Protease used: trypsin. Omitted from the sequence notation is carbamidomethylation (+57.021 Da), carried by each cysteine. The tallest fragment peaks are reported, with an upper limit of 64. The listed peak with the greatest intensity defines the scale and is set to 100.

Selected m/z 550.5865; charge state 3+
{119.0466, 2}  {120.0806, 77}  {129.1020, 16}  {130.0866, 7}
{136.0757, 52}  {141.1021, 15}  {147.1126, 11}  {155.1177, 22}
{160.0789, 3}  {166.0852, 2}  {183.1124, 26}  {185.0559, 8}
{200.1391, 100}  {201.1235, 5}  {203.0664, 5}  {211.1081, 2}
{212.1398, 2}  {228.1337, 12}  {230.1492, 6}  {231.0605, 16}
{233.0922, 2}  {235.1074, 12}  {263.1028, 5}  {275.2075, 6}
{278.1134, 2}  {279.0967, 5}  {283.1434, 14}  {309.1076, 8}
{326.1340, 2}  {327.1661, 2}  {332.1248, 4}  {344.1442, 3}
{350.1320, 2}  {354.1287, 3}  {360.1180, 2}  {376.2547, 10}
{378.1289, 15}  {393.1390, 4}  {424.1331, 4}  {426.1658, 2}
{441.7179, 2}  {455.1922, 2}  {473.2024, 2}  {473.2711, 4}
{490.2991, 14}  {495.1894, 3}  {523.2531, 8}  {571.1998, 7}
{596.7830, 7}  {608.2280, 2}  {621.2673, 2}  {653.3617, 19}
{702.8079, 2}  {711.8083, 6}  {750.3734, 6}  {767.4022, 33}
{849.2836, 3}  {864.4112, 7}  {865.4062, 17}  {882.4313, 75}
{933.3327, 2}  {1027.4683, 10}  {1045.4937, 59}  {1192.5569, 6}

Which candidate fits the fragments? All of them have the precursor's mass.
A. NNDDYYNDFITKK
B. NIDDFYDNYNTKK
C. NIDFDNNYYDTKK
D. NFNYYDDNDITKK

NIDDFYDNYNTKK, listed as B. Matched b and y ions stand at 3 for A, 14 for B, 7 for C and 3 for D.

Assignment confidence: almost certain
Explained peaks: 147.1126 y1; 275.2075 y2; 376.2547 y3; 490.2991 y4; 653.3617 y5; 767.4022 y6; 882.4313 y7; 441.7179 y7^2; 1045.4937 y8; 523.2531 y8^2; 1192.5569 y9; 596.7830 y9^2; 711.8083 y11^2; 228.1337 b2; 129.1020 y1-18; 130.0866 y1-17; 473.2711 y4-17; 750.3734 y6-17; 864.4112 y7-18; 865.4062 y7-17; 702.8079 y11-18^2; 211.1081 b2-17; 326.1340 b3-17; 200.1391 a2; 203.0664 internal-DD-28; 212.1398 internal-TK-18; 230.1492 internal-TK; 231.0605 internal-DD; 235.1074 internal-DF-28; 263.1028 internal-DF; 278.1134 internal-NY; 279.0967 internal-YD; 344.1442 internal-IDD; 378.1289 internal-DDF; 393.1390 internal-YDN; 426.1658 internal-DFY; 120.0806 imm(F); 136.0757 imm(Y)